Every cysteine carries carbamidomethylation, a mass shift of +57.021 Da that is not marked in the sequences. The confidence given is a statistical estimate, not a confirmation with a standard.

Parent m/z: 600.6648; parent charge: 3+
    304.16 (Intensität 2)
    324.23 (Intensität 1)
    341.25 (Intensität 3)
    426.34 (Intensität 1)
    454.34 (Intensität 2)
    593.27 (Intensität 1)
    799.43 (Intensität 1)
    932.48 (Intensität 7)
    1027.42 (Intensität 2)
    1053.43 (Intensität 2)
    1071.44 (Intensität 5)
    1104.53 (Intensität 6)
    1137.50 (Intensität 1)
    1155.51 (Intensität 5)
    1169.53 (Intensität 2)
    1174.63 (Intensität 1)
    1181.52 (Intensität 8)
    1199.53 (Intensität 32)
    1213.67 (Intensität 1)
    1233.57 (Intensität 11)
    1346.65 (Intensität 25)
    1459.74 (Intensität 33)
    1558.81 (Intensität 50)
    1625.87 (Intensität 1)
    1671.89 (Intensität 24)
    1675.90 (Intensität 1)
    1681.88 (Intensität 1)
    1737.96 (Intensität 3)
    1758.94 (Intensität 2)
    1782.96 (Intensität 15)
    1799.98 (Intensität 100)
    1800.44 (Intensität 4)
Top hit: KLVIIEGDLERTEER
Conf.: probable
Mods: none
Monoisotopic mass: 1798.9789 Da
Cleavages seen: 9 of 14
Source protein: Tropomyosin alpha-3 chain (TPM3, P06753)
Residues: 169-183
Neutral mass: 1798.973 Da
Assigned peaks: y(2) = 304.16 | b(3)-17 = 324.23 | b(3) = 341.25 | a(4) = 426.34 | b(4) = 454.34 | y(7) = 932.48 | y(9) = 1104.53 | y(10) = 1233.57 | y(11) = 1346.65 | y(12) = 1459.74 | y(13) = 1558.81 | b(14) = 1625.87 | y(14) = 1671.89 | precursor = 1799.98

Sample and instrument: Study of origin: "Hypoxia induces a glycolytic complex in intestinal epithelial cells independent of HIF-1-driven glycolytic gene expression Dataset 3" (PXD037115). The sample analysed here came from Homo sapiens. The sample: strain: Caco-2; material: cells. The digestion used trypsin. The instrument used was Q Exactive. Charge deconvolution was applied to those fragments whose charge was readable.